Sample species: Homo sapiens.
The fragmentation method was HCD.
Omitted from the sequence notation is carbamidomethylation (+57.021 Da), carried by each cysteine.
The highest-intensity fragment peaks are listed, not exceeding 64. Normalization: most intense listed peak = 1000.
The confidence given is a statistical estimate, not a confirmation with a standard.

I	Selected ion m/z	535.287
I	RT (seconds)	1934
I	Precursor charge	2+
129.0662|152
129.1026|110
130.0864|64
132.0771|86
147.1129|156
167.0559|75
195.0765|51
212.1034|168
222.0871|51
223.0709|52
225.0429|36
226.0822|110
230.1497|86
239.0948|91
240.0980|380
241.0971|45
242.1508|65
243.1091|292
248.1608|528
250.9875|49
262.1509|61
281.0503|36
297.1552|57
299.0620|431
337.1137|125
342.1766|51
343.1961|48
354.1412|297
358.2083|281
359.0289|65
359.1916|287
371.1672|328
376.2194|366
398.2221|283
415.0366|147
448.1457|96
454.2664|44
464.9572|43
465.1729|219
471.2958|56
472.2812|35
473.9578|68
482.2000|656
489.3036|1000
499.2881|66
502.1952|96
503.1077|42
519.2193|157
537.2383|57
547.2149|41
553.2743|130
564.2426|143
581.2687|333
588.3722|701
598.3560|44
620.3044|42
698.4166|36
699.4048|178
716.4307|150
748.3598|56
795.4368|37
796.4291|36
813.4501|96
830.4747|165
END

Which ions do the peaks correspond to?
y1+ +K (147.1129) | y2+ +T (248.1608) | y3+ +Q (376.2194) | y4+ +L (489.3036) | y5+ +V (588.3722) | y6+ +Q (716.4307) | y7+ +N (830.4747) | b2+ +(-17.03)-QQ (240.0980) | b3+ +N (354.1412) | b4+ +Q (482.2000) | b5+ +V (581.2687) | y1-H2O+ (129.1026) | y1-NH3+ (130.0864) | y2-H2O+ (230.1497) | y3-H2O+ (358.2083) | y3-NH3+ (359.1916) | y4-H2O+ (471.2958) | y4-NH3+ (472.2812) | y6-H2O+ (698.4166) | y6-NH3+ (699.4048) | y7-NH3+ (813.4501) | b2-H2O+ (222.0871) | b2-NH3+ (223.0709) | b3-NH3+ (337.1137) | b4-NH3+ (465.1729) | b5-NH3+ (564.2426) | a2+ (212.1034) | a5+ (553.2743) | int. LQ (242.1508) | int. QN (243.1091) | int. NQV (342.1766) | int. LQT (343.1961) | int. QNQ (371.1672)

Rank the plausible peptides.
(-17.03)-QQNQVLQTK
Assignment confidence: 99%
Not ruled out: -

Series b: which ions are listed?
b2, b3, b4 and b5.

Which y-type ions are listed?
y1, y2, y3, y4, y5, y6 and y7.

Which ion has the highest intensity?
The ion at m/z 489.3036 is y4+, corresponding to the last 4 residues (LQTK), charge 1+.